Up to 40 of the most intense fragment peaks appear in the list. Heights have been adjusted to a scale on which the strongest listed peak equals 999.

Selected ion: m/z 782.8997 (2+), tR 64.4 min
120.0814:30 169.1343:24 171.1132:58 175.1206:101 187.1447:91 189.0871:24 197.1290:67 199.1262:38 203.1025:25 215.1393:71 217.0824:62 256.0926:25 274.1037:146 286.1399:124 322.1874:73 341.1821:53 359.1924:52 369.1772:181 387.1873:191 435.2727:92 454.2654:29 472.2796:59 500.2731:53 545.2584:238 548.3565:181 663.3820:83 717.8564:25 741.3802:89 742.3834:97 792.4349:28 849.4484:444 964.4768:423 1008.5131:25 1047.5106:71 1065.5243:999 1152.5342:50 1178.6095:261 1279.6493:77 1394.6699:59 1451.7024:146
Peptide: IGDTLTDGEDILFR 0.99
Mods: none | Elemental formula: C68H109N17O25 | Calculated mass: 1563.7781 Da | Error: +4.3 ppm | Intensity explained: 86% | Bond coverage: 13 of 13 | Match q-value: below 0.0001 | From protein: Peptide chain release factor 3 (prfC, Q576Q3) | Order not fixed by the main ion series: none
Identified fragments: imm(F) at 120.0814, b2+ at 171.1132, y1+ at 175.1206, internal TL-CO at 187.1447, internal DT-CO at 189.0871, internal TL-H2O at 197.1290, internal TL at 215.1393, internal DT at 217.0824, internal GDT-H2O at 256.0926, internal GDT at 274.1037, b3+ at 286.1399, y2+ at 322.1874, a4+ at 359.1924, b4-H2O+ at 369.1772, b4+ at 387.1873, y3+ at 435.2727, a5+ at 472.2796, b5+ at 500.2731, y4+ at 548.3565, y5+ at 663.3820, y6+ at 792.4349, y7+ at 849.4484, y8+ at 964.4768, y9-H2O+ at 1047.5106, y9+ at 1065.5243, y10+ at 1178.6095, y11+ at 1279.6493, y12+ at 1394.6699, y13+ at 1451.7024

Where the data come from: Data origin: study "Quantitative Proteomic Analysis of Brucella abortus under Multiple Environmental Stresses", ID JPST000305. The sample was prepared from Brucella abortus. Sample conditions: strain: 104-M; material: cells. The digestion used trypsin. Acquisition was done on Q Exactive.